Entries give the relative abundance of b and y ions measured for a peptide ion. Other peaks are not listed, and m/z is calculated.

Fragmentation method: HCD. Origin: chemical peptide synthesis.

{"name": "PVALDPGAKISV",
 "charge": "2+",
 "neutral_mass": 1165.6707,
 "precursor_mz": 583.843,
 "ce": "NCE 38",
 "mzs": [197.128, 268.166, 671.409, 496.277, 205.118, 446.297, 381.250, 721.388, 336.208, 970.557, 118.086, 786.436, 650.351, 517.334, 574.356, 318.202, 1069.625, 849.483, 899.520, 425.245, 481.787, 593.329, 962.567, 393.721],
 "intensities": [999, 878, 394, 220, 145, 125, 87, 73, 70, 51, 33, 31, 27, 24, 20, 19, 15, 14, 11, 7, 6, 4, 4, 3],
 "annotation": ["b2", "b3", "y7", "b5", "y2", "y4", "b4", "b8", "y7^2", "y10", "y1", "y8", "b7", "y5", "y6", "y3", "y11", "b9", "y9", "b9^2", "b10^2", "b6", "b10", "y8^2"]}

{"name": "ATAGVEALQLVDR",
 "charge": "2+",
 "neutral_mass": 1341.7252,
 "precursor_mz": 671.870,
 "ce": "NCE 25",
 "mzs": [943.521, 814.478, 743.441, 630.357, 502.298, 400.219, 1099.611, 290.146, 301.151, 372.224, 1170.648, 585.828, 389.214, 175.119, 1042.589, 841.441, 173.092, 600.299, 529.262, 954.525, 1053.594, 713.383, 636.351, 1168.621],
 "intensities": [999, 429, 381, 379, 256, 251, 247, 247, 227, 225, 199, 175, 175, 166, 128, 111, 108, 85, 85, 70, 57, 50, 43, 36],
 "annotation": ["y8", "y7", "y6", "y5", "y4", "b5", "y10", "y2", "b4", "y6^2", "y11", "y11^2", "y3", "y1", "y9", "b9", "b2", "b7", "b6", "b10", "b11", "b8", "y12^2", "b12"]}

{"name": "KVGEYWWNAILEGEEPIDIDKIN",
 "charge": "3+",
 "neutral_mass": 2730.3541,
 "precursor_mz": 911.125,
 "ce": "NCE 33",
 "mzs": [927.515, 464.261, 133.061, 489.267, 717.378, 1134.537, 374.240, 567.772, 1247.621, 763.377, 602.351, 246.145, 577.298, 949.457, 414.235, 532.253, 1063.500, 1242.621, 830.462, 1360.705, 1056.557, 1243.616, 475.232, 624.314, 745.377, 228.171, 1371.664, 245.137, 680.856, 1185.600, 1489.747, 951.457, 285.192, 415.735, 1065.513, 1484.748, 686.336],
 "intensities": [999, 890, 782, 778, 763, 649, 572, 534, 469, 419, 362, 288, 262, 238, 230, 192, 174, 167, 159, 140, 121, 81, 80, 78, 67, 67, 61, 54, 52, 46, 43, 31, 31, 30, 25, 24, 20],
 "annotation": ["y8", "y8^2", "y1", "y4", "y6", "b9", "y3", "b9^2", "b10", "b6", "y5", "y2", "b5", "b7", "b4", "b8^2", "b8", "y11", "y7", "b11", "y9", "b21^2", "b7^2", "b10^2", "b12^2", "b2", "y12", "y4^2", "b11^2", "y10", "b12", "b16^2", "b3", "y7^2", "b18^2", "y13", "y12^2"]}

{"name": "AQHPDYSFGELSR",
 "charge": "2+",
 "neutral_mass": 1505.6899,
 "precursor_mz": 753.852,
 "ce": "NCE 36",
 "mzs": [1170.543, 958.463, 337.162, 175.119, 1073.490, 795.400, 375.235, 708.367, 561.299, 1307.601, 200.103, 262.151],
 "intensities": [999, 464, 251, 219, 147, 98, 98, 83, 64, 60, 53, 27],
 "annotation": ["y10", "y8", "b3", "y1", "y9", "y7", "y3", "y6", "y5", "y11", "b2", "y2"]}

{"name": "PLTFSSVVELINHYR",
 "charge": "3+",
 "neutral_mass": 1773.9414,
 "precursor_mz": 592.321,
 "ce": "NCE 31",
 "mzs": [782.910, 211.144, 944.495, 589.284, 1043.563, 658.852, 702.368, 732.386, 732.393, 815.452, 839.452, 475.241, 312.192, 615.336, 472.751, 338.182, 522.285, 408.230, 960.504, 175.119, 1316.696],
 "intensities": [999, 615, 506, 499, 464, 425, 413, 405, 405, 324, 288, 215, 176, 167, 164, 160, 151, 144, 118, 100, 93],
 "annotation": ["y13^2", "b2", "y7", "y4", "y8", "y11^2", "y5", "y12^2", "b7", "y6", "y14^2", "y3", "b3", "y10^2", "y7^2", "y2", "y8^2", "y6^2", "b9", "y1", "y11"]}

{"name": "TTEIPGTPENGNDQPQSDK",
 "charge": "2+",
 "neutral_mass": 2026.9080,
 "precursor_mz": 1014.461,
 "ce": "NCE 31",
 "mzs": [792.350, 332.145, 574.283, 1328.571, 1583.693, 664.789, 445.229, 203.103, 702.342, 700.351, 349.172, 988.433, 1102.476, 848.892, 715.313, 817.369, 147.113, 262.140, 1486.641, 931.412, 1429.619, 1231.519, 477.230, 542.282, 599.304],
 "intensities": [999, 870, 423, 406, 228, 217, 192, 139, 139, 118, 116, 93, 92, 81, 47, 47, 37, 35, 32, 23, 22, 21, 20, 14, 6],
 "annotation": ["y15^2", "b3", "y5", "y12", "y15", "y12^2", "b4", "b2", "y6", "b7", "y3", "y9", "y10", "y16^2", "y13^2", "y7", "y1", "y2", "y14", "y8", "y13", "y11", "y4", "b5", "b6"]}

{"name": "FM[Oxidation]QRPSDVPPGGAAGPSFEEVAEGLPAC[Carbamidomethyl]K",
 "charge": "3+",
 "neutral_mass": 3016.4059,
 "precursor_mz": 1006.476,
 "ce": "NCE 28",
 "mzs": [475.233, 977.451, 878.383, 845.419, 1020.988, 645.339, 307.143, 147.113, 1484.695, 1073.530, 1202.572, 1074.504, 774.381, 944.487, 1427.674, 767.366, 489.229, 588.317, 742.851, 537.755, 1349.641, 714.340, 972.462, 678.822, 1356.636, 643.303, 1087.005, 1128.036, 378.181, 579.271, 791.378, 1171.552, 1171.556, 1272.097],
 "intensities": [999, 515, 347, 280, 211, 202, 200, 126, 124, 120, 112, 110, 104, 101, 98, 89, 76, 75, 67, 67, 66, 66, 65, 64, 64, 63, 60, 59, 54, 53, 47, 44, 44, 41],
 "annotation": ["y4", "b8", "b7", "y8", "y21^2", "y6", "y2", "y1", "b15", "y10", "y11", "b9", "y7", "y9", "b14", "y14^2", "b8^2", "y5", "b15^2", "b9^2", "y12", "b14^2", "y20^2", "b13^2", "b13", "b12^2", "b21^2", "y23^2", "y3", "b4", "b16^2", "y24^2", "b10", "b25^2"]}

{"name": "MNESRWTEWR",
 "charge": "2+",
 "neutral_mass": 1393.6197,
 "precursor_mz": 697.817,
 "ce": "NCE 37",
 "mzs": [361.198, 175.119, 1034.436, 510.754, 777.368, 246.091, 591.289, 618.266, 375.133, 632.297, 905.393, 490.241],
 "intensities": [999, 658, 504, 409, 354, 236, 175, 98, 70, 59, 52, 45],
 "annotation": ["y2", "y1", "b8", "y7^2", "y5", "b2", "y4", "b5", "b3", "y9^2", "b7", "y3"]}

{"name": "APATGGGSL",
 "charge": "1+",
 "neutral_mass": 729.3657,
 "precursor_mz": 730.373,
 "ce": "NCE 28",
 "mzs": [491.246, 659.336, 341.182, 599.278, 512.246, 398.203, 455.225, 169.097, 240.134, 390.198, 562.283, 333.177, 219.134, 276.155, 132.102],
 "intensities": [999, 936, 727, 607, 478, 420, 379, 360, 182, 180, 174, 60, 55, 41, 12],
 "annotation": ["y6", "y8", "b4", "b8", "b7", "b5", "b6", "b2", "b3", "y5", "y7", "y4", "y2", "y3", "y1"]}

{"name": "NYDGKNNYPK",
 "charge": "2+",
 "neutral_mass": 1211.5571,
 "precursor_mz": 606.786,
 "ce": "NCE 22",
 "mzs": [935.458, 244.166, 820.431, 549.764, 278.114, 468.233, 969.406, 635.315, 393.140, 692.300, 763.410, 806.343, 578.257, 410.719, 407.229],
 "intensities": [999, 878, 567, 559, 539, 520, 514, 289, 181, 60, 59, 59, 56, 50, 43],
 "annotation": ["y8", "y2", "y7", "y9^2", "b2", "y8^2", "b8", "y5", "b3", "b6", "y6", "b7", "b5", "y7^2", "y3"]}

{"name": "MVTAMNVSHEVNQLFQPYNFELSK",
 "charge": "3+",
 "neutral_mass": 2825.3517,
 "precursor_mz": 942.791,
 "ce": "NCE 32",
 "mzs": [997.499, 721.332, 1199.555, 1441.656, 1313.598, 231.116, 1272.626, 1100.486, 1125.557, 476.271, 900.446, 347.229, 499.253, 550.747, 332.164, 1385.710, 234.145],
 "intensities": [999, 252, 204, 201, 159, 155, 153, 147, 133, 124, 105, 91, 86, 84, 82, 77, 71],
 "annotation": ["y8", "b13^2", "b11", "b13", "b12", "b2", "y10", "b10", "y9", "y4", "y7", "y3", "y8^2", "b10^2", "b3", "y11", "y2"]}

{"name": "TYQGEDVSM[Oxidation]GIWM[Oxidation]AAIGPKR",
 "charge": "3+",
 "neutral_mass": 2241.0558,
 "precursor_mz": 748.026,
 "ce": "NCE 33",
 "mzs": [457.288, 1045.561, 712.446, 265.118, 175.119, 725.371, 641.409, 570.372, 925.450, 859.482, 400.267, 1215.667, 832.418, 774.905, 681.855, 523.284, 393.177, 356.727],
 "intensities": [999, 683, 656, 583, 492, 458, 405, 402, 352, 278, 218, 195, 180, 71, 68, 67, 54, 53],
 "annotation": ["y4", "y9", "y7", "b2", "y1", "y13^2", "y6", "y5", "y17^2", "y8", "y3", "y11", "y15^2", "y14^2", "y12^2", "y9^2", "b3", "y7^2"]}